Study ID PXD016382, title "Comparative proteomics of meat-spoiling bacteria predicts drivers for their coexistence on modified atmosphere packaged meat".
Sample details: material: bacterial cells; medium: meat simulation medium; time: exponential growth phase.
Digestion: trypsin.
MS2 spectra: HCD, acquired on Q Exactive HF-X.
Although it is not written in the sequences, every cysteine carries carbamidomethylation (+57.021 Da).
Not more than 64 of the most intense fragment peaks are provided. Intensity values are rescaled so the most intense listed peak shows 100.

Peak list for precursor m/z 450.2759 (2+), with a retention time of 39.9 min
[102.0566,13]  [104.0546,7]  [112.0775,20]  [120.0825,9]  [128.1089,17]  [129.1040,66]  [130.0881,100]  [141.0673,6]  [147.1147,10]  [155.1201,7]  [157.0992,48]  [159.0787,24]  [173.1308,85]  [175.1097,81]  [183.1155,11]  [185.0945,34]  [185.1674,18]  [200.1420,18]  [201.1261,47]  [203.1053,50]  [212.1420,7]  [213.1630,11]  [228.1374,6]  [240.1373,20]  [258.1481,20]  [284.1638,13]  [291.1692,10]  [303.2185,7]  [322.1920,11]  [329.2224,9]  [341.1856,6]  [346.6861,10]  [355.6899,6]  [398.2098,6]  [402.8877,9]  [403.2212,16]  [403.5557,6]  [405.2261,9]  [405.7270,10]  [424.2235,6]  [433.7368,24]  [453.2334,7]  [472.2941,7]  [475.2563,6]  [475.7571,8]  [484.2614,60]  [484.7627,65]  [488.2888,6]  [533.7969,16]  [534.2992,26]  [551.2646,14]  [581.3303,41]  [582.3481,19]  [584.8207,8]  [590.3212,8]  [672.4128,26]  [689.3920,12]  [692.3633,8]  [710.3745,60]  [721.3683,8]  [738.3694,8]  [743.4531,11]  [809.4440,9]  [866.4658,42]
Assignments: no ion series assigned
Best hit: none found
Measured neutral mass: 898.537 Da